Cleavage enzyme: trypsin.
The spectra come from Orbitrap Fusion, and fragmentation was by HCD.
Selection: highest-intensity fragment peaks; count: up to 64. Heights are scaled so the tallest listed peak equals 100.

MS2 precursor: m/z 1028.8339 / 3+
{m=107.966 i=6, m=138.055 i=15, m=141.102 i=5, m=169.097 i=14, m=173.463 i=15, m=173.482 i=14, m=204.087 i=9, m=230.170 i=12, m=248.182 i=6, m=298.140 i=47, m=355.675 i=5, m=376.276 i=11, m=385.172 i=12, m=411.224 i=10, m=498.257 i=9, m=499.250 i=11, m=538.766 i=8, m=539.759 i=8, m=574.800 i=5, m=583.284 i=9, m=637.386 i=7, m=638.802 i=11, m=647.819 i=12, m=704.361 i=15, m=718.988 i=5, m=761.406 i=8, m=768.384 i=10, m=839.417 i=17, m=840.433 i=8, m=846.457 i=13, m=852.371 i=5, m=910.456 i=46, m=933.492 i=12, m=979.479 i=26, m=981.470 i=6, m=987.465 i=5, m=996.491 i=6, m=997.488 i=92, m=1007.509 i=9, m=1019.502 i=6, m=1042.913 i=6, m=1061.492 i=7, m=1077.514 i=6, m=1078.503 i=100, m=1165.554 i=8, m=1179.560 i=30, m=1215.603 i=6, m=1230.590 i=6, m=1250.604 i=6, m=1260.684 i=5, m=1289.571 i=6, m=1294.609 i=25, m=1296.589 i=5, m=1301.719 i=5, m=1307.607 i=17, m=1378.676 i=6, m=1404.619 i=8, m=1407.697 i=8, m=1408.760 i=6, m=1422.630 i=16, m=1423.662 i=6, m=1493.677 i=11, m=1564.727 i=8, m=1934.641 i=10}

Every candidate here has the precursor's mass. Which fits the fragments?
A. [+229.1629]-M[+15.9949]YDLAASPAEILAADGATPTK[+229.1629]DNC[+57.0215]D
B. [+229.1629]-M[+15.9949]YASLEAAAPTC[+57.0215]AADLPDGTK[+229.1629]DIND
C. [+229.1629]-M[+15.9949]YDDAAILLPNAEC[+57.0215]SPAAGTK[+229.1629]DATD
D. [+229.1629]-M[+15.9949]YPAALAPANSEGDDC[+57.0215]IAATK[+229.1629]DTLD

Answer A: [+229.1629]-M[+15.9949]YDLAASPAEILAADGATPTK[+229.1629]DNC[+57.0215]D.

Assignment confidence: firm, 99%
Annotation: [(981.470, "y6"), (1078.503, "y7"), (539.759, "y7++"), (1179.560, "y8"), (1250.604, "y9"), (1307.607, "y10"), (1422.630, "y11"), (1493.677, "y12"), (1564.727, "y13"), (1215.603, "y22++"), (768.384, "b4"), (839.417, "b5"), (910.456, "b6"), (997.488, "b7"), (1165.554, "b9"), (1294.609, "b10"), (1407.697, "b11"), (1061.492, "y7-NH3"), (1404.619, "y11-H2O"), (987.465, "y17-NH3++"), (846.457, "b6-CH4SO"), (933.492, "b7-CH4SO"), (979.479, "b7-H2O"), (1007.509, "parent-CH4SO+++"), (141.102, "PA-CO internal"), (169.097, "PA internal"), (298.140, "PAE internal"), (385.172, "SPAE internal"), (411.224, "PAEI internal"), (230.170, "tag ion")]